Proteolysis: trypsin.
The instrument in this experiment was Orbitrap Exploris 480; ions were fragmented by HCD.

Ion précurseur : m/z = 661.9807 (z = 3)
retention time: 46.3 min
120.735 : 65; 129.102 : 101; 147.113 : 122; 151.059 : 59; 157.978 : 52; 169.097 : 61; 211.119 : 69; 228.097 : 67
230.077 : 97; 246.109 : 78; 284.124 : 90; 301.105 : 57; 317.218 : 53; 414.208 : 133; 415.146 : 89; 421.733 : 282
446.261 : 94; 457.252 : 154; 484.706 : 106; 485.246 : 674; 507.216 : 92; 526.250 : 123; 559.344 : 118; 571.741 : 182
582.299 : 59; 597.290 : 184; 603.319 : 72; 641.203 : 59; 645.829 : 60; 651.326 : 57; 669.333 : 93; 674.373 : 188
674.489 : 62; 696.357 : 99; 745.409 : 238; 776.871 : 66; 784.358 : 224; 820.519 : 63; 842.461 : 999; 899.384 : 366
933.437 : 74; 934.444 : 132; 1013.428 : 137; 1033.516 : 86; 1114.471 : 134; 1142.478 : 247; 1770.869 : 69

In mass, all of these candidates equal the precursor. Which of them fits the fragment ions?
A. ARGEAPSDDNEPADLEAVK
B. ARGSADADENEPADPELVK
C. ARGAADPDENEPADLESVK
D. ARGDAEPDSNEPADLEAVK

The answer is A, ARGEAPSDDNEPADLEAVK. Number of matched b and y ions: 18 for A, 1 for B, 1 for C and 13 for D.

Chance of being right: 0.99
Fragment ions: [(842.461, "y8"), (485.246, "b5"), (899.384, "b9"), (421.733, "y8^2"), (1142.478, "b11"), (745.409, "y7"), (784.358, "b8"), (674.373, "y6"), (597.290, "int PADLEA"), (571.741, "b11^2"), (457.252, "a5"), (1013.428, "b10"), (1114.471, "a11"), (414.208, "b4"), (526.250, "int PADLE"), (147.113, "y1"), (559.344, "y5"), (129.102, "y1-18"), (230.077, "int DN"), (446.261, "y4"), (669.333, "b7"), (507.216, "b10^2"), (284.124, "int PAD"), (415.146, "int PSDD"), (211.119, "b2-17"), (169.097, "int AP"), (582.299, "b6"), (651.326, "b7-18"), (317.218, "y3")]